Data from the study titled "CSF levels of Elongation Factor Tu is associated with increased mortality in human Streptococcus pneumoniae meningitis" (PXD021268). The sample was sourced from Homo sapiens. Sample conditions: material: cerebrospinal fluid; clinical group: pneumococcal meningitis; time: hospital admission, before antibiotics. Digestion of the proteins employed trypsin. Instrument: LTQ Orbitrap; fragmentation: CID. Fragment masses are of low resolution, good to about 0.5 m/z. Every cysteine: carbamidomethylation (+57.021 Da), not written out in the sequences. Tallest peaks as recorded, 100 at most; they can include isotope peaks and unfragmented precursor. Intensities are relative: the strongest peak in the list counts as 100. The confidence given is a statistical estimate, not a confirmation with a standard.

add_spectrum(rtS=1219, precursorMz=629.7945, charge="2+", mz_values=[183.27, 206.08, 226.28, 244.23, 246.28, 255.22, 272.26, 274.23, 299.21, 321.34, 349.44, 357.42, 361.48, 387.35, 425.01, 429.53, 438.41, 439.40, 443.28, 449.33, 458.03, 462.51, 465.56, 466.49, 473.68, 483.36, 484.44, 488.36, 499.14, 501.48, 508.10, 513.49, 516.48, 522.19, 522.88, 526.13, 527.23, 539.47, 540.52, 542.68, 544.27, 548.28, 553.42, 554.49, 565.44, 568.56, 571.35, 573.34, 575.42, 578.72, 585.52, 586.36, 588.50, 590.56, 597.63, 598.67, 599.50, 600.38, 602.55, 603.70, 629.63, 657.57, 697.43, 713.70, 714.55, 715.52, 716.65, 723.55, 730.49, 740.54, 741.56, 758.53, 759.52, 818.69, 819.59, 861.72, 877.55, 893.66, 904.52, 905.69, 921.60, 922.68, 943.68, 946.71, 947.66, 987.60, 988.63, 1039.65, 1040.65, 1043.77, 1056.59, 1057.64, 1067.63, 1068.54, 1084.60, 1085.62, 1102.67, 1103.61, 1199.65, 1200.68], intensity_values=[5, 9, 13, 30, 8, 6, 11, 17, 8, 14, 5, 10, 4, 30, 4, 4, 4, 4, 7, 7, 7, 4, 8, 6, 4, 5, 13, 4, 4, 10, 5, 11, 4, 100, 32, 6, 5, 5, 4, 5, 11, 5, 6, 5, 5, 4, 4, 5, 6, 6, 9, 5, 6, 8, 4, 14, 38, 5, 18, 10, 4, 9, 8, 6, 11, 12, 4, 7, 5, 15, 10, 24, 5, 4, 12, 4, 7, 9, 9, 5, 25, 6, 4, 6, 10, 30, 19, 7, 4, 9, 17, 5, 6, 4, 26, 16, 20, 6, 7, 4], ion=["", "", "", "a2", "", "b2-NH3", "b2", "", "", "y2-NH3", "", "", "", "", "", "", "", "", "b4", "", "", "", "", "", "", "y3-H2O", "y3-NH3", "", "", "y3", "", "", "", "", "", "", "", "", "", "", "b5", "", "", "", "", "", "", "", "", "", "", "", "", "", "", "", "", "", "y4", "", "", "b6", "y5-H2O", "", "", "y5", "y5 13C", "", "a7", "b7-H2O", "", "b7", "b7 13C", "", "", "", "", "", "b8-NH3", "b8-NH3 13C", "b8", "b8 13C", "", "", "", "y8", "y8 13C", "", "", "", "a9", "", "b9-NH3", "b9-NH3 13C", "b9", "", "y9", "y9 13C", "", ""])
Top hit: RDGNTLTYYR
How sure: 99%
Molecular formula: C54H83N17O18
Calculated mass: 1257.6102 Da
Precursor error: -28.4 ppm
Intensity explained: 38%
Cleavages seen: 8 of 9
Measured neutral mass: 1257.574 Da
Peptide ends: one end was not made by the enzyme